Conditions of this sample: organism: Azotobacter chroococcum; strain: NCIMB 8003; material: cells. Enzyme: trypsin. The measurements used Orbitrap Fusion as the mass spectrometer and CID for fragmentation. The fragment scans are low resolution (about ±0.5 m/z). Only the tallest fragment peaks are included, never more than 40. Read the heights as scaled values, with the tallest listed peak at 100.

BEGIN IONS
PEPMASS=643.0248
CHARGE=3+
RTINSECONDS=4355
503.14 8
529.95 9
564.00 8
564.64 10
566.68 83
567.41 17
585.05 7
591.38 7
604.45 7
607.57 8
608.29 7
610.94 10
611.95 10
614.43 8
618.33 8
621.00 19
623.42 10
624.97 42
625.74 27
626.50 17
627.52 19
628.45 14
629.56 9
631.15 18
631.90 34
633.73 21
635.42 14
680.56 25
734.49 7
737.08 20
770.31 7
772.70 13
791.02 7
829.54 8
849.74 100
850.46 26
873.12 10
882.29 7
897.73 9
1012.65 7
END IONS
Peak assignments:
* 734.49 = y7
* 680.56 = y12^2
* 737.08 = y13^2
* 772.70 = y14^2
* 849.74 = y16^2
* 566.68 = y16^3
* 608.29 = b7-17
* 770.31 = b8-18
Best match: QTPGAIGYIEYGFAKLAK, 90%
Mods: none
Mass error: +14.2 ppm
Explained intensity: 38%
Cleavages seen: 5 of 17
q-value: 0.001
Neutral mass: 1926.053 Da
Order not shown by the fragments: Q1-T2, P3-G4, G7-Y11, G12-K18